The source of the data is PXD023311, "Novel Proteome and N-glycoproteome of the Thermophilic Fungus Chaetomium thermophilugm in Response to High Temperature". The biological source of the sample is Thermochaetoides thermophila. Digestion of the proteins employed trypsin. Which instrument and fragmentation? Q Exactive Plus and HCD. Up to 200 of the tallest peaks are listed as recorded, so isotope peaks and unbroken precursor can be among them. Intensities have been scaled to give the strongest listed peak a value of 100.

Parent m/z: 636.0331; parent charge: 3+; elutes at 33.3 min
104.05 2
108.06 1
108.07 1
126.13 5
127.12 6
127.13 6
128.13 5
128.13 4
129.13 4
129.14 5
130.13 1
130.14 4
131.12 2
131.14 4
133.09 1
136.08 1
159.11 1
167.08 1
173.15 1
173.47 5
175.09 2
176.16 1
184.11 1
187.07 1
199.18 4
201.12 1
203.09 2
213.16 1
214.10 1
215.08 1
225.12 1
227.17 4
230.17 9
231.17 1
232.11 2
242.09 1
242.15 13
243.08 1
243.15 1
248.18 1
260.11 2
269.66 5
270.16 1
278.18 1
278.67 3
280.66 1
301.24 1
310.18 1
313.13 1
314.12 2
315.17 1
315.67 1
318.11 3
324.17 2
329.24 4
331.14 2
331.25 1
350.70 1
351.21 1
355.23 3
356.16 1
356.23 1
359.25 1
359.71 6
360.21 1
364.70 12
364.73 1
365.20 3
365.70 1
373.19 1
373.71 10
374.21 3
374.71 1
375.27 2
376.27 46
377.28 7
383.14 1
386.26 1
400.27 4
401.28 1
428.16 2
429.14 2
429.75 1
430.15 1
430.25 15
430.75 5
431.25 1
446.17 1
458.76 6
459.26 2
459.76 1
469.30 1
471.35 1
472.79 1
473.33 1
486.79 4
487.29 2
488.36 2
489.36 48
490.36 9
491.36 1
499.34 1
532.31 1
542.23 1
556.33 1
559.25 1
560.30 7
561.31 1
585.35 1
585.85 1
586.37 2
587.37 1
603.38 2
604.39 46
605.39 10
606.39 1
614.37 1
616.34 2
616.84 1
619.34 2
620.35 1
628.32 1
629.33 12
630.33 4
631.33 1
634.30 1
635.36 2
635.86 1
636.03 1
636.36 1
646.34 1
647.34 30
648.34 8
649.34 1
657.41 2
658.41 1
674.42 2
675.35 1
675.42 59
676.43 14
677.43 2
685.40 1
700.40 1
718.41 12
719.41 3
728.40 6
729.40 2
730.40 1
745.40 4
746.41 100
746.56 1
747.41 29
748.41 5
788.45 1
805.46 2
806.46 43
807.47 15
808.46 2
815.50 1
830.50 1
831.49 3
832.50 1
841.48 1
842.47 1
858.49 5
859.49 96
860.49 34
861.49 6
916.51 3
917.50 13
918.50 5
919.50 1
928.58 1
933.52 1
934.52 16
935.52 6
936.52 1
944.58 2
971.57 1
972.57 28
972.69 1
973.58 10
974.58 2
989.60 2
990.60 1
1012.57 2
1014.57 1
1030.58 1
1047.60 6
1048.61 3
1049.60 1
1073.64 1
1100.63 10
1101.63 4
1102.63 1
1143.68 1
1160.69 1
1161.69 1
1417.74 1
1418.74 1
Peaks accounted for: immonium M at 104.05, tag reporter at 126.13, tag reporter at 127.12, tag reporter at 127.13, tag reporter at 128.13, tag reporter at 128.13, tag reporter at 129.13, tag reporter at 129.14, tag reporter at 130.13, tag reporter at 130.14, tag reporter at 131.14, int MA-CO at 175.09, int AD at 187.07, int LL-CO at 199.18, int MA at 203.09, int VL at 213.16, int LL at 227.17, tag ion at 230.17, tag ion isotope at 231.17, int QM-CO at 232.11, int LQ at 242.15, int LQ isotope at 243.15, int QM at 260.11, a1 at 301.24, int MAD at 318.11, b1 at 329.24, int QMA at 331.14, int LLQ at 355.23, int LLQ isotope at 356.23, y1-NH3 at 359.25, int LQM at 373.19, y1 at 376.27, y1 isotope at 377.28, b2 at 400.27, b2 isotope at 401.28, int QMAD at 446.17, y6-H2O^2 at 458.76, y6-H2O^2 isotope at 459.26, y6-H2O^2 2nd isotope at 459.76, y2-H2O at 471.35, y2 at 489.36, y2 isotope at 490.36, y2 2nd isotope at 491.36, a3 at 532.31, b3 at 560.30, b3 isotope at 561.31, y3-H2O at 586.37, y3 at 604.39, y3 isotope at 605.39, y3 2nd isotope at 606.39, a4 at 619.34, a4 isotope at 620.35, b4-H2O at 629.33, b4-H2O isotope at 630.33, b4-H2O 2nd isotope at 631.33, b4 at 647.34, b4 isotope at 648.34, b4 2nd isotope at 649.34, y4-H2O at 657.41, y4-H2O isotope at 658.41, y4 at 675.42, y4 isotope at 676.43, y4 2nd isotope at 677.43, a5 at 718.41, a5 isotope at 719.41, b5-H2O at 728.40, b5-H2O isotope at 729.40, y11-NH3^2 at 745.40, b5 at 746.41, b5 isotope at 747.41, b5 2nd isotope at 748.41, y5-H2O at 788.45, y5 at 806.46, y5 isotope at 807.47, a6 at 831.49, a6 isotope at 832.50, b6-H2O at 841.48, b6 at 859.49, b6 isotope at 860.49, b6 2nd isotope at 861.49, y6-H2O at 916.51, y6-NH3 at 917.50, y6-NH3 isotope at 918.50, y6-NH3 2nd isotope at 919.50, y6 at 934.52, y6 isotope at 935.52, y6 2nd isotope at 936.52, a7 at 944.58, b7 at 972.57, b7 isotope at 973.58, b7 2nd isotope at 974.58, y7-NH3 at 1030.58, y7 at 1047.60, y7 isotope at 1048.61, b8 at 1100.63, b8 isotope at 1101.63, b8 2nd isotope at 1102.63, y8 at 1160.69, y8 isotope at 1161.69, b11 at 1417.74, b11 isotope at 1418.74
Leading candidate: [TMT6plex]-VAC[Carbamidomethyl]SVLLQMADIK[TMT6plex]
Confidence: secure
Other candidates: none found
Modified residues: a TMT 6/10/11-plex tag on the N-terminus, carbamidomethylation on C3 and a TMT 6/10/11-plex tag on K13 | Theoretical neutral mass: 1905.0833 Da | Explained intensity: 85% | Backbone bonds with an ion: 12 of 12 | Protein match: Nucleoporin NIC96 (NIC96, G0S024) | Order not fixed by the main ion series: none